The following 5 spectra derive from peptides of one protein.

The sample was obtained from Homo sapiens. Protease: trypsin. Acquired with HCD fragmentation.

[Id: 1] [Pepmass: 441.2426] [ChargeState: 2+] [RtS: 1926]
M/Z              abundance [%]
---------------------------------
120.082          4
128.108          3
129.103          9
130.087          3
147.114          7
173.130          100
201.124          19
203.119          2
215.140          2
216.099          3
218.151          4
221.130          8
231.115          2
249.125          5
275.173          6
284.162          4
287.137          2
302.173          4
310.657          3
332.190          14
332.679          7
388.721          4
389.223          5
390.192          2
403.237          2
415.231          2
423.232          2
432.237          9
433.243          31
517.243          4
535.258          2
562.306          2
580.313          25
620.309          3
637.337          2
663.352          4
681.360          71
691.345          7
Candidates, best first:
* SLTFTGGAK [very high]
Fragment matches:
147.114 → y1
218.151 → y2
275.173 → y3
433.243 → y5
580.313 → y6
681.360 → y7
201.124 → b2
302.173 → b3
129.103 → y1-18
130.087 → y1-17
415.231 → y5-18
562.306 → y6-18
663.352 → y7-18
388.721 → y8-18^2+
284.162 → b3-18
173.130 → a2
432.237 → parent-18^2+
215.140 → int. LT
216.099 → int. TGG
221.130 → int. TF-28
231.115 → int. TF-18
249.125 → int. TF
287.137 → int. TGGA
120.082 → imm. F

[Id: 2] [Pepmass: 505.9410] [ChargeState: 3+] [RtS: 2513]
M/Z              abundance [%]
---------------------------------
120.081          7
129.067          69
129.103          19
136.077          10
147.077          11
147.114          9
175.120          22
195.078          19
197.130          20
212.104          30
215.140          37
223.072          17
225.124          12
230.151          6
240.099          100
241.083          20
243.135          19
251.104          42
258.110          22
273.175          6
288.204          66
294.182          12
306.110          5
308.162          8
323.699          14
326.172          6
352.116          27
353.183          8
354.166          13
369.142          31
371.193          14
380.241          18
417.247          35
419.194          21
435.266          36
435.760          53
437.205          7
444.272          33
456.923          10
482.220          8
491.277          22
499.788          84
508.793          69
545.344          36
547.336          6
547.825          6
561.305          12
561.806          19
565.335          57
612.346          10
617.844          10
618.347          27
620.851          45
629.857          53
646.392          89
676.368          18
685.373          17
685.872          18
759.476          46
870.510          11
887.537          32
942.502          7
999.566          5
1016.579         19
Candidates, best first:
* EQELEQLTKELR [very high]
Fragment matches:
175.120 → y1
288.204 → y2
417.247 → y3
545.344 → y4
273.175 → y4^2+
646.392 → y5
323.699 → y5^2+
759.476 → y6
380.241 → y6^2+
887.537 → y7
444.272 → y7^2+
1016.579 → y8
508.793 → y8^2+
565.335 → y9^2+
629.857 → y10^2+
258.110 → b2
870.510 → y7-17
435.266 → y7-18^2+
435.760 → y7-17^2+
499.788 → y8-18^2+
620.851 → y10-18^2+
685.373 → y11-17^2+
240.099 → b2-18
241.083 → b2-17
369.142 → b3-18
197.130 → int. LT-18
215.140 → int. LT
225.124 → int. EL-18
230.151 → int. TK
243.135 → int. EL
353.183 → int. QEL-18
371.193 → int. QEL
685.872 → y11-17^2+ isotope

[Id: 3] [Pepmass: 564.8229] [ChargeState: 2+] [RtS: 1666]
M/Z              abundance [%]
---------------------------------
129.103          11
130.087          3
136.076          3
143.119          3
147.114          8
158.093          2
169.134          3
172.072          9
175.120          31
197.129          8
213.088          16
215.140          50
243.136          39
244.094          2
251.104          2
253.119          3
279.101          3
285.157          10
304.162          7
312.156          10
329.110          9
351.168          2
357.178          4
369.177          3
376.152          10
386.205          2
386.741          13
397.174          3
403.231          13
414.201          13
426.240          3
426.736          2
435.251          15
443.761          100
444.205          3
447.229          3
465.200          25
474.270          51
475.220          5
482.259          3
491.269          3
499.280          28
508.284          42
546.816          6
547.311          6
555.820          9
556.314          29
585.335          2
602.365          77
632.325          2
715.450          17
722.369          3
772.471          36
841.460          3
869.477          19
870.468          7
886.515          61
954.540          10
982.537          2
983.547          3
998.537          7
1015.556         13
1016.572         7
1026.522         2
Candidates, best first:
* LENGIKAVER [very high]
Fragment matches:
175.120 → y1
304.162 → y2
403.231 → y3
474.270 → y4
602.365 → y5
715.450 → y6
772.471 → y7
386.741 → y7^2+
886.515 → y8
443.761 → y8^2+
1015.556 → y9
508.284 → y9^2+
243.136 → b2
357.178 → b3
414.201 → b4
158.093 → y1-17
386.205 → y3-17
585.335 → y5-17
435.251 → y8-17^2+
998.537 → y9-17
499.280 → y9-18^2+
397.174 → b4-17
215.140 → a2
555.820 → parent-18^2+
556.314 → parent-17^2+
172.072 → int. NG
244.094 → int. EN
285.157 → int. NGI

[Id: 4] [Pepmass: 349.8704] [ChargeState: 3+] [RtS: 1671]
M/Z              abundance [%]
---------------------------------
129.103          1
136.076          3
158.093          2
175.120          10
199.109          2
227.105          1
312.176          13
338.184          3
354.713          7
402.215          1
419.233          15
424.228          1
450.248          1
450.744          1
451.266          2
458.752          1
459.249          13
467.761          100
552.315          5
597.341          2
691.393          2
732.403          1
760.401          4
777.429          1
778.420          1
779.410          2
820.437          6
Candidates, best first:
* IPERTLYR [very high]
Fragment matches:
175.120 → y1
338.184 → y2
451.266 → y3
552.315 → y4
354.713 → y5^2+
419.233 → y6^2+
467.761 → y7^2+
312.176 → y7^3+
597.341 → b5
158.093 → y1-17
691.393 → y5-17
820.437 → y6-17
458.752 → y7-18^2+
459.249 → y7-17^2+
199.109 → int. PE-28
227.105 → int. PE
760.401 → int. PERTLY
136.076 → imm. Y

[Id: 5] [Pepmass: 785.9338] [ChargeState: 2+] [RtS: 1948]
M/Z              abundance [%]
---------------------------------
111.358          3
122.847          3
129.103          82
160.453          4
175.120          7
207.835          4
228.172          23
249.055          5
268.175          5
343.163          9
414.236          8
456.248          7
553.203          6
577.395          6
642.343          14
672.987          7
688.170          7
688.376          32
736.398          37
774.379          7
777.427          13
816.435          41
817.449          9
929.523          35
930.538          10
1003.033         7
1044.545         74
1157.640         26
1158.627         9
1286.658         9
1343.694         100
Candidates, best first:
* VKGEIDIQGQQSLR [very high]
Fragment matches:
175.120 → y1
688.376 → y6
816.435 → y7
929.523 → y8
1044.545 → y9
1157.640 → y10
1286.658 → y11
1343.694 → y12
736.398 → y13^2+
228.172 → b2
414.236 → b4
642.343 → b6
777.427 → parent-17^2+

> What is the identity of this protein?
Ras association domain-containing protein 8 (RASSF8, Q8NHQ8).

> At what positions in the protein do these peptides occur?
IPERTLYR (96-103), SLTFTGGAK (129-137), VKGEIDIQGQQSLR (298-311), LENGIKAVER (312-321), EQELEQLTKELR (334-345).

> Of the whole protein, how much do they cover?
Covered residues: 53/419 (13%).